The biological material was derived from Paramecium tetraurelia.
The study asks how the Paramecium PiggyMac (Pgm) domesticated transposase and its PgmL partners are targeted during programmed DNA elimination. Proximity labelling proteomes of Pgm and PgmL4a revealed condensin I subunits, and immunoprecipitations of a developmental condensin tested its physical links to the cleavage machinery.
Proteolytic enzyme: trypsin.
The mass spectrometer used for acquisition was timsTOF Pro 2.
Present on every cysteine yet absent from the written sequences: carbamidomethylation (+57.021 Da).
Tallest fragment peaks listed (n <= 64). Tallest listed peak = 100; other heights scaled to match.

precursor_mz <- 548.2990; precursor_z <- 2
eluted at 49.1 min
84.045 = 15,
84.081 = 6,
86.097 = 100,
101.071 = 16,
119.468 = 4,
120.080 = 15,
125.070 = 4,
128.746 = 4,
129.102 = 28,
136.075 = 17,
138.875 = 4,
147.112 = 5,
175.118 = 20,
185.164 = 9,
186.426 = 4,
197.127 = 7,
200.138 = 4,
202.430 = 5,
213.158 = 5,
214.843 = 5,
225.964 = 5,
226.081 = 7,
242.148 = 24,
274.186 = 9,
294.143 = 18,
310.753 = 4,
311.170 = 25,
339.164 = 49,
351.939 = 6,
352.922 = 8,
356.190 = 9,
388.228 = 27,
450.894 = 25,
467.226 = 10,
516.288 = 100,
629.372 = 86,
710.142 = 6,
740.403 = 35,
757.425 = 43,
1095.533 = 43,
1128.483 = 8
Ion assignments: 84.045 is a1, 86.097 is imm L/I, 101.071 is imm Q, 175.118 is y1, 226.081 is b2, 242.148 is int. LQ, 274.186 is y2, 311.170 is a3, 339.164 is b3, 356.190 is int. NLQ, 388.228 is y3, 467.226 is b4, 516.288 is y4, 629.372 is y5, 740.403 is y6-NH3, 757.425 is y6
Top hit: (pyro)-QNLQIQNVR
Chance of being right: 0.99
Precursor error: +0.2 ppm
Intensity explained: 70%
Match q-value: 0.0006
Neutral mass: 1094.583 Da
Order not shown by the fragments: Q1-N2